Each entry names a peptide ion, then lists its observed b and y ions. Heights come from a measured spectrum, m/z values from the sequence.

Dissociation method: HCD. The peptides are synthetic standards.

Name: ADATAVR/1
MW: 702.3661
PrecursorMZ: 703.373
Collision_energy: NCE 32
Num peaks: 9
175.119 31 y1+
187.071 2 b2+
258.108 4 b3+
274.187 4 y2+
345.224 2 y3+
359.156 7 b4+
430.193 12 b5+
517.309 100 y5+
529.262 3 b6+

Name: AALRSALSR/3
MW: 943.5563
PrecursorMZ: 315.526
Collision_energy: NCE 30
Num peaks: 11
143.081 9 b2+
175.119 19 y1+
262.151 10 y2+
345.206 8 y6++
375.235 8 y3+
401.748 77 y7++
437.267 100 y8++
446.272 7 y4+
499.299 5 b5+
533.304 28 y5+
570.336 3 b6+

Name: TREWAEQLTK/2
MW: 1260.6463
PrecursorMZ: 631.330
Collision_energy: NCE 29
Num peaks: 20
147.113 50 y1+
248.160 82 y2+
258.156 9 b2+
361.245 25 y3+
387.182 19 b6++
451.212 29 b7++
489.303 16 y4+
507.754 10 b8++
558.278 34 b9++
573.278 11 b4+
580.807 3 y9++
618.346 7 y5+
644.315 22 b5+
689.383 9 y6+
773.358 61 b6+
875.462 8 y7+
901.416 100 b7+
1004.505 11 y8+
1014.500 78 b8+
1115.548 43 b9+

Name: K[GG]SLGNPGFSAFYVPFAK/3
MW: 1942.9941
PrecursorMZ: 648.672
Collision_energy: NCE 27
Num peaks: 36
147.113 4 y1+
218.150 6 y2+
307.666 2 b5++
330.177 2 b2+
356.193 7 b6++
362.705 1 y6++
365.218 2 y3+
384.704 28 b7++
436.239 12 y7++
443.261 4 b3+
458.238 12 b8++
462.271 100 y4+
471.758 1 y8++
500.283 5 b4+
501.754 13 b9++
515.274 2 y9++
537.272 7 b10++
561.340 30 y5+
588.808 2 y10++
610.807 4 b11++
614.326 53 b5+
665.845 10 y12++
692.338 2 b12++
711.378 1 b6+
724.403 57 y6+
751.377 4 y14++
768.400 62 b7+
871.471 77 y7+
915.468 14 b8+
942.508 29 y8+
1002.500 5 b9+
1029.540 40 y9+
1073.537 13 b10+
1176.609 7 y10+
1220.606 3 b11+
1233.630 2 y11+